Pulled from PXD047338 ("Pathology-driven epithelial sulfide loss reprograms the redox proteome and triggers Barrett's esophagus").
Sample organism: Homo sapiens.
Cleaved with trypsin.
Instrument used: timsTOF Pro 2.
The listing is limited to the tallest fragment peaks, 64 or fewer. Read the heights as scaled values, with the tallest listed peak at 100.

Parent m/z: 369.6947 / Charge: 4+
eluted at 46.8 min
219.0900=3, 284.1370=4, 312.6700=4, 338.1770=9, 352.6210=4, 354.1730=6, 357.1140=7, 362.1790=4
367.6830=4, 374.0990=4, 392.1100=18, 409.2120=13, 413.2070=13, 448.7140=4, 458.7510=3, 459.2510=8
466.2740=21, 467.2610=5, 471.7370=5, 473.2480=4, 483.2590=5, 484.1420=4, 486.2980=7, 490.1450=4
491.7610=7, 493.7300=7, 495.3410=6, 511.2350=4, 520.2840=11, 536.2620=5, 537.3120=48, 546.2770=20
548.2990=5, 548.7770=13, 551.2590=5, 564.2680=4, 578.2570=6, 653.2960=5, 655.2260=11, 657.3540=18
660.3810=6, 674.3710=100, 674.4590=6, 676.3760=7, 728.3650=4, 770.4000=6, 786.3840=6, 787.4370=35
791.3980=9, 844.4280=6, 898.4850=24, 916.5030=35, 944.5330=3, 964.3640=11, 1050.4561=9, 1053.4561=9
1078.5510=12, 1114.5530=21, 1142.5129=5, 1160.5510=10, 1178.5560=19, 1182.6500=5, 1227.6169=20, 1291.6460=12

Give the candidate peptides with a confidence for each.
LALDM[Oxidation]EIHAYRK
Assignment confidence: high, 99%

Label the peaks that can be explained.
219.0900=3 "none", 284.1370=4 "none", 312.6700=4 "none", 338.1770=9 "none", 352.6210=4 "none", 354.1730=6 "none", 357.1140=7 "none", 362.1790=4 "none"
367.6830=4 "none", 374.0990=4 "internal DM[Oxidation]E-H2O", 392.1100=18 "internal DM[Oxidation]E", 409.2120=13 "none", 413.2070=13 "none", 448.7140=4 "none", 458.7510=3 "y7++", 459.2510=8 "none"
466.2740=21 "y3", 467.2610=5 "none", 471.7370=5 "none", 473.2480=4 "none", 483.2590=5 "none", 484.1420=4 "none", 486.2980=7 "none", 490.1450=4 "none"
491.7610=7 "none", 493.7300=7 "none", 495.3410=6 "none", 511.2350=4 "none", 520.2840=11 "y4-NH3", 536.2620=5 "none", 537.3120=48 "y4", 546.2770=20 "none"
548.2990=5 "none", 548.7770=13 "none", 551.2590=5 "none", 564.2680=4 "none", 578.2570=6 "none", 653.2960=5 "none", 655.2260=11 "none", 657.3540=18 "none"
660.3810=6 "none", 674.3710=100 "y5", 674.4590=6 "none", 676.3760=7 "none", 728.3650=4 "none", 770.4000=6 "none", 786.3840=6 "none", 787.4370=35 "none"
791.3980=9 "none", 844.4280=6 "none", 898.4850=24 "y7-H2O", 916.5030=35 "y7", 944.5330=3 "none", 964.3640=11 "none", 1050.4561=9 "none", 1053.4561=9 "none"
1078.5510=12 "none", 1114.5530=21 "y9-CH4SO", 1142.5129=5 "none", 1160.5510=10 "y9-H2O", 1178.5560=19 "y9", 1182.6500=5 "none", 1227.6169=20 "none", 1291.6460=12 "y10"

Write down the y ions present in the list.
y3, y4, y5, y7, y9 and y10.

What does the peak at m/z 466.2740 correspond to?
m/z 466.2740 represents y3, namely the last 3 residues (YRK), charge 1+.